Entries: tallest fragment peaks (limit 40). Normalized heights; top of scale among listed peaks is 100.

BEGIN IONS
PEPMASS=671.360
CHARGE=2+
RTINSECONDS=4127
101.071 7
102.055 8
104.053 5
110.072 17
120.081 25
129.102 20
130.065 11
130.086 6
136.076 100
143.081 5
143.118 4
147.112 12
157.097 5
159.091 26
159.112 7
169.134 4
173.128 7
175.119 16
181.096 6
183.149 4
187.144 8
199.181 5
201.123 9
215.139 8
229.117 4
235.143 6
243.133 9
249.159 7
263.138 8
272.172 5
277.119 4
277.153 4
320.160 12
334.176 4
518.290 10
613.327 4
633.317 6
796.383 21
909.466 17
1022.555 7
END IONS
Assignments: 175.119 -> y1 +R, 518.290 -> y4 +LTE, 633.317 -> y5 +D, 796.383 -> y6 +Y, 909.466 -> y7 +I, 1022.555 -> y8 +L, 157.097 -> b2 +VG, 320.160 -> b3 +Y, 129.102 -> a2, 187.144 -> int(LT-CO), 201.123 -> int(DL-CO), 215.139 -> int(LT), 229.117 -> int(DL), 249.159 -> int(YL-CO), 277.153 -> int(YL), 334.176 -> int(GYL), 102.055 -> imm. E, 136.076 -> imm. Y
Candidates, best first:
  VGYLIYDLTER (0.90)
PTMs: none; Backbone bonds with an ion: 7 of 10; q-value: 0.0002; Precursor neutral mass: 1340.705 Da; Specificity: one end was not made by the enzyme; Order taken from the database: V1-G2, L8-E10

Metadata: The specimen is from Drosophila melanogaster. Digestion: trypsin. Precursors were fragmented using HCD; instrument: Q Exactive.